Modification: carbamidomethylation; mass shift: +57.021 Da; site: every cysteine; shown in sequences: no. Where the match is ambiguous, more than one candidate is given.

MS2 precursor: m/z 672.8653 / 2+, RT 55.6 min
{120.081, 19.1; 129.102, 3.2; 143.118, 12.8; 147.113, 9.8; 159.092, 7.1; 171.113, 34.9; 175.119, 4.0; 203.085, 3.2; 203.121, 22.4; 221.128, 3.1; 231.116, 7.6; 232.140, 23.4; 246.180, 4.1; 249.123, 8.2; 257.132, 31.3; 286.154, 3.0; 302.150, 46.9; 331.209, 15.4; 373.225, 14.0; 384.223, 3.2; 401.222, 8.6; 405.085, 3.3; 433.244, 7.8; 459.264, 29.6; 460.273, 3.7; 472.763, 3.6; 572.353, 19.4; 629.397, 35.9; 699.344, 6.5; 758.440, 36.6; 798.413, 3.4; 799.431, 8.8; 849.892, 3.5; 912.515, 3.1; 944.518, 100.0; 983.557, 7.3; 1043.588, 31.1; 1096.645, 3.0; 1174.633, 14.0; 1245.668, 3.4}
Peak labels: y1+ 147.113, y2+ 246.180, y6+ 629.397, y7+ 758.440, y8+ 944.518, y8++ 472.763, y9+ 1043.588, y10+ 1174.633, y11+ 1245.668, b2+ 171.113, b3+ 302.150, b4+ 401.222, y1-H2O+ 129.102, a2+ 143.118, a4+ 373.225, AM internal 203.085, MV-CO internal 203.121, MV internal 231.116, VW internal 286.154, GLNV internal 384.223, imm. W 159.092
Top candidate: VAMVWEGLNVVK (0.90)
Error: -8.2 ppm
Backbone bonds with an ion: 8 of 11
Precursor neutral mass: 1343.716 Da
Order not fixed by the main ion series: G7-V10

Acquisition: Derived from Homo sapiens. Fragmentation by HCD.